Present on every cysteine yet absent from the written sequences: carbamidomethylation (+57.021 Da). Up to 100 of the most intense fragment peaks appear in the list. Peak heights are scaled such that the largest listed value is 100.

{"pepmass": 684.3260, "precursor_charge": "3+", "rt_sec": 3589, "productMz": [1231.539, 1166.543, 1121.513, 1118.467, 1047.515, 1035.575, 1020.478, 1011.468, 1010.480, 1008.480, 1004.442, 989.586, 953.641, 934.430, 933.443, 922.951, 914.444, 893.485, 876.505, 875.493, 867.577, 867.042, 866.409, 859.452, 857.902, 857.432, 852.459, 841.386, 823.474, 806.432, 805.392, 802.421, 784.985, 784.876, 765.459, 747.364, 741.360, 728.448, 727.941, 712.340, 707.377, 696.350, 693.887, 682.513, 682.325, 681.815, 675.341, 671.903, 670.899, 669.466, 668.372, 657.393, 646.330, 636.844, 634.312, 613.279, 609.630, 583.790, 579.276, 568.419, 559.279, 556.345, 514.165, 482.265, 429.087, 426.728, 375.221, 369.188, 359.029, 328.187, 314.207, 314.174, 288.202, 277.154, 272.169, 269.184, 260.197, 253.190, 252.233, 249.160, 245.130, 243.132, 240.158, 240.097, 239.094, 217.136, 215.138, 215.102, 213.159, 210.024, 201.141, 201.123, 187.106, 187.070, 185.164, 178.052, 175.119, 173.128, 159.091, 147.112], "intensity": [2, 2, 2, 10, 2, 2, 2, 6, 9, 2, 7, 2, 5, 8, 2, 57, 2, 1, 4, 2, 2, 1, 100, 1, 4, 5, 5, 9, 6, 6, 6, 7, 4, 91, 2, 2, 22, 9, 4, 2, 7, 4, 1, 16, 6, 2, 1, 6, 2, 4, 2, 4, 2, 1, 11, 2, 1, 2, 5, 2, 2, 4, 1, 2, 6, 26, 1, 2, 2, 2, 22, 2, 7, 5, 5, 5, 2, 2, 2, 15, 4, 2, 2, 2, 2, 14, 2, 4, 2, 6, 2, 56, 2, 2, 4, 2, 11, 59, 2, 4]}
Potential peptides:
  APGVCQVEYLEDESVDIK: 90%
PTMs: only the fixed ones
Calculated mass: 2049.9565 Da
Error: -0.2 ppm
Matched intensity: 5%
Cleavages seen: 9 of 17
Protein: DNA-directed RNA polymerase subunit beta' (rpoC2, P73334)
Location: 1004-1021
Taxon: Synechocystis sp.
Ion assignments:
- 841.386: b8
- 934.430: y8
- 1004.442: b9
- 805.392: y7
- 147.112: y1
- 260.197: y2
- 1047.515: y9
- 712.340: b7
- 613.279: b6
- 375.221: y3

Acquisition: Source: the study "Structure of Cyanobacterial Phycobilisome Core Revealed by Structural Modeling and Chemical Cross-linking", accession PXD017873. Organism: Synechocystis sp. PCC 6803 substr. GT-S. The study aims to model the structure of the cyanobacterial phycobilisome core and its coupling to the photosystems. Isolated phycobilisome core preparations were cross-linked with an isotope-coded cross-linker, and the cross-links were identified by mass spectrometry. The cross-link restraints were combined with homology modeling. Sample conditions: treatment: BS3 chemical cross-linking. The proteins were cleaved with trypsin. MS instrument: Q Exactive HF.